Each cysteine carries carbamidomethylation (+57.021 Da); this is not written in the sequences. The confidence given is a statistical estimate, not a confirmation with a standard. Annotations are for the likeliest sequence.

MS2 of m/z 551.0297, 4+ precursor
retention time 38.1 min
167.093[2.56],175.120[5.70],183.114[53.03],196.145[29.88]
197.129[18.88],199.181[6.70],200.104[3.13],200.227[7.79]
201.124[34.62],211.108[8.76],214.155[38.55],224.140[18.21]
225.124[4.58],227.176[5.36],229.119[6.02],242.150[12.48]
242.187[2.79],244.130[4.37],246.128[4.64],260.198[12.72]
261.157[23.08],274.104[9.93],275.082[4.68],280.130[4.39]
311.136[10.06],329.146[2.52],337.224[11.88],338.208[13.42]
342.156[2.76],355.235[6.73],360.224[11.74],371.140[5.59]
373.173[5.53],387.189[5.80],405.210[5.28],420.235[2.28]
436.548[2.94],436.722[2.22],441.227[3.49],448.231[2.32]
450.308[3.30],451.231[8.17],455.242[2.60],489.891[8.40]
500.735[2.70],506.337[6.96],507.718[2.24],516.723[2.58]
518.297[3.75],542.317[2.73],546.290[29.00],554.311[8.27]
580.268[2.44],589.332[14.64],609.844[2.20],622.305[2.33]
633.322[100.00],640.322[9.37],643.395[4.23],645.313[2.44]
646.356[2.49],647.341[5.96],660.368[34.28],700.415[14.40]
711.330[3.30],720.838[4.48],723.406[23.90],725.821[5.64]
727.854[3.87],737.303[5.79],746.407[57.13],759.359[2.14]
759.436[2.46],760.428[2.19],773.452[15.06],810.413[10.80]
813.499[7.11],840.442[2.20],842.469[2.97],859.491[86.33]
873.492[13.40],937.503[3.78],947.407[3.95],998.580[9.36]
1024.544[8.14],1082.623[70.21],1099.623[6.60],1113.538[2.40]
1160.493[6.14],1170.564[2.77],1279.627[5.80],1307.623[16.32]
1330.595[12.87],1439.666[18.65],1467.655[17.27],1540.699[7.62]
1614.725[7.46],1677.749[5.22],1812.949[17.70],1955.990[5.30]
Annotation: 260.198 [y2 +IK], 506.337 [y4 +FV], 643.395 [y5 +H], 700.415 [y6 +G], 813.499 [y7 +L], 998.580 [y9 +GQ], 1099.623 [y10 +T], 1812.949 [y17], 229.119 [b2 +EV], 737.303 [b7], 242.187 [y2-H2O], 609.844 [y11-H2O^2+], 211.108 [b2-H2O], 371.140 [b3-H2O], 947.407 [b9-H2O], 1540.699 [b15-H2O], 1677.749 [b16-H2O], 201.124 [a2]
ID: EVCGGPHVEHTGQLGHFVIK - 90%
Modified residues: only the fixed ones; Molecular formula: C97H149N29O28S; Mass error: +2.2 ppm; Bond coverage: 10 of 19; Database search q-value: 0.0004; Protein: Alanine--tRNA ligase (alaS, A0A0B7GYM9); Position in protein: 563-582; Observed mass: 2200.090 Da

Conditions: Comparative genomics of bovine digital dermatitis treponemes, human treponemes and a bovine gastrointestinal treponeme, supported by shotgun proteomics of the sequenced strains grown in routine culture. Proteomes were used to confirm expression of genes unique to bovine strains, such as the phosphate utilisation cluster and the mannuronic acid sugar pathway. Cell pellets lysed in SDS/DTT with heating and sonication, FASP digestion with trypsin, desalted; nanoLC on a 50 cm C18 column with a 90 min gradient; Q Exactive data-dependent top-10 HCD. The sample: organism: Treponema phagedenis; material: cell pellet. Protease: trypsin. Instrument | Q Exactive.